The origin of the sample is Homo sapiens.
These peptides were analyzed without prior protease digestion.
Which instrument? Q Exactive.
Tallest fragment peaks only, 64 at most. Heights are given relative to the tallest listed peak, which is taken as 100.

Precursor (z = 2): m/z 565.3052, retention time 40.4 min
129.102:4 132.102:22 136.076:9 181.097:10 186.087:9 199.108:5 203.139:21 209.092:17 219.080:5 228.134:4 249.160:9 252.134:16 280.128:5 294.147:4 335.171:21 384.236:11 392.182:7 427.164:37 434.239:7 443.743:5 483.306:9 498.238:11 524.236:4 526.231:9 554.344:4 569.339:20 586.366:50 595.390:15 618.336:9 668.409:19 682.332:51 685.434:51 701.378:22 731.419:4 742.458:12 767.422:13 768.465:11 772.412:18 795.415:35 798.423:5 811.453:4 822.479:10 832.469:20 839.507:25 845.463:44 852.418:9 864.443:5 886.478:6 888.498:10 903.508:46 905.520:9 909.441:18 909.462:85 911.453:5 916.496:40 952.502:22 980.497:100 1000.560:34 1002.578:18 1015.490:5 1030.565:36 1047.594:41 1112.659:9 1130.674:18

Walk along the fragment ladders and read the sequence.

Precursor record: m/z 565.3052 | charge 2+ | neutral mass 1128.596 Da.

y series from the C-terminal end, starting value H2O + H+ (19.018):
y1 132.102: +113.084 = L/I
y2 203.139: +71.037 = A
y? 586.366: +383.227 = a gap, not read here
y? 685.434: +99.068 = V
y? 832.469: +147.035 = M(+15.99)
y? 903.508: +71.039 = A
y? 1000.560: +97.052 = P
From: last y ion; to: whole peptide (MH+); difference: 129.04 = E

Partial sequence: EPAM[Oxidation]V<gap 383.227>AL. L stands for leucine or isoleucine, which have the same mass.

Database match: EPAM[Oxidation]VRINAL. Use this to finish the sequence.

383.227 = RIN (calculated 383.228)
Calculated mass 1128.596 Da; observed 1128.596 Da.

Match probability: 99%
Matched peaks:
- 980.497: b9-H2O
- 909.462: b8-H2O
- 682.332: b6-H2O
- 685.434: y6
- 586.366: y5
- 903.508: y8
- 427.164: b4-H2O
- 795.415: b7-H2O
- 1000.560: y9
- 839.507: y8-CH4SO
- 132.102: y1
- 203.139: y2
- 569.339: y5-NH3
- 832.469: y7
- 668.409: y6-NH3
- 209.092: b2-H2O
- 384.236: int. RIN
- 483.306: int. VRIN
- 526.231: b5-H2O
- 186.087: int. NA
- 886.478: y8-NH3
- 199.108: a2
- 443.743: y8-NH3++
- 219.080: int. AM[Oxidation]
- 280.128: b3-H2O
- 228.134: int. IN